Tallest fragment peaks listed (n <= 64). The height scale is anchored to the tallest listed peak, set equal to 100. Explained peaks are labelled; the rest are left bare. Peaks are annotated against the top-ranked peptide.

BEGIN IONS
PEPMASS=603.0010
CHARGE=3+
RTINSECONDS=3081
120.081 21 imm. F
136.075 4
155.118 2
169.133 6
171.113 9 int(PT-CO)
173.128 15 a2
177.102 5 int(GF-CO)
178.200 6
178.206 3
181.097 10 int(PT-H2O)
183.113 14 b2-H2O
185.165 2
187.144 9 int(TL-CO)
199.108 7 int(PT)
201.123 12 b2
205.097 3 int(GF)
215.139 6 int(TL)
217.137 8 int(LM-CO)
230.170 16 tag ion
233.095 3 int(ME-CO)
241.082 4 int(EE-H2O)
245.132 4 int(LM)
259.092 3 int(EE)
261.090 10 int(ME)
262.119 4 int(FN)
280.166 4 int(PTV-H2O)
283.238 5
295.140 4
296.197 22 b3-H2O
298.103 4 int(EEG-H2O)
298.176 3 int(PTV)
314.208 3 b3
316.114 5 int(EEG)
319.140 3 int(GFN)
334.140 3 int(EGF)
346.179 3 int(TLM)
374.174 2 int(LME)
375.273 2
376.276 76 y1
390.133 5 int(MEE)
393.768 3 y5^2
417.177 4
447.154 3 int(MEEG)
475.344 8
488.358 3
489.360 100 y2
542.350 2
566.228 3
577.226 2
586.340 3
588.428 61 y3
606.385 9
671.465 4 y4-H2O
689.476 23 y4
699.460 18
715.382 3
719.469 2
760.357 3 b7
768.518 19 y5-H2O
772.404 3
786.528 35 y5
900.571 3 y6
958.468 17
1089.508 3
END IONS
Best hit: VTLMEEGFNPTVIK[+229.1629]
Match confidence: high
Chemical formula: C79[13C]4H136N17[15N]O24S
Theoretical neutral mass: 1805.9800 Da
Bonds covered: 9 of 13
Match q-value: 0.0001
Protein: Long-chain fatty acid transport protein 2 (Slc27a2, O35488)
Position in protein: 576-589
Protein's organism: Mus musculus
Observed mass: 1805.981 Da
Order not fixed by the main ion series: V1-T2, M4-G7

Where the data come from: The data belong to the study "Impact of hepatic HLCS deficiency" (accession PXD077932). This one is from Mus musculus. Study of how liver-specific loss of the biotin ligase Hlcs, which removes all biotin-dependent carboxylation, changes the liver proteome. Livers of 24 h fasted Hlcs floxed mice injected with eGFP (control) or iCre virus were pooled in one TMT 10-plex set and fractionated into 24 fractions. The sample: run type: fraction series; material: liver; genotype: Hlcs floxed; time: 24 h fasted; tmt mix: eGFP-injected control and iCre-injected Hlcs liver knockout; fraction: 1. Proteolytic enzyme: trypsin. Fragmentation by HCD; spectra measured on Orbitrap Fusion Lumos.